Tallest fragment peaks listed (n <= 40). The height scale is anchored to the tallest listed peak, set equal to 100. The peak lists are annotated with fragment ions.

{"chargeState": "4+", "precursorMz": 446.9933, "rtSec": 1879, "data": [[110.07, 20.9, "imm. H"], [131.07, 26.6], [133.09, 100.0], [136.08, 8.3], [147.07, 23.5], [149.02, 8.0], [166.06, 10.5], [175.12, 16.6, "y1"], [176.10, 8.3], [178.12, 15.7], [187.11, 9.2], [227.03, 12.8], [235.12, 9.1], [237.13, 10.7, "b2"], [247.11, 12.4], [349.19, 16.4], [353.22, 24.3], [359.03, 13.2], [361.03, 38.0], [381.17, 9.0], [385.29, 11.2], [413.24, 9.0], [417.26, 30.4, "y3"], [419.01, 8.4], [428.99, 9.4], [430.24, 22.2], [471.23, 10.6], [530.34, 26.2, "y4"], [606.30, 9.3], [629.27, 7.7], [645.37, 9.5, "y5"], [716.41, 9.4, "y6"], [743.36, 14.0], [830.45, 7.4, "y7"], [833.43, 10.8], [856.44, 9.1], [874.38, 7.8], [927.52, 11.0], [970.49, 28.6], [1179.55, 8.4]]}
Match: VHSRFQSLNADINKR (high)
Error: -0.0 ppm; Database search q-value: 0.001; Protein match: Leukocyte elastase inhibitor (SERPINB1, P30740); Protein positions: 66-80; Protein's organism: Homo sapiens; Stretches of unproven order: V1-H2, S3-L8, N13-K14

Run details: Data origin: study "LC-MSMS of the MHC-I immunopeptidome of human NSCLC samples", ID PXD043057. Taxonomy: Homo sapiens. Conditions of this sample: material: lung tumor tissue; clinical group: non-small cell lung carcinoma; extract: MHC class I immunoprecipitation (W6/32), eluted peptides. The workflow contained no protease digestion step. Instrument of acquisition: orbitrap.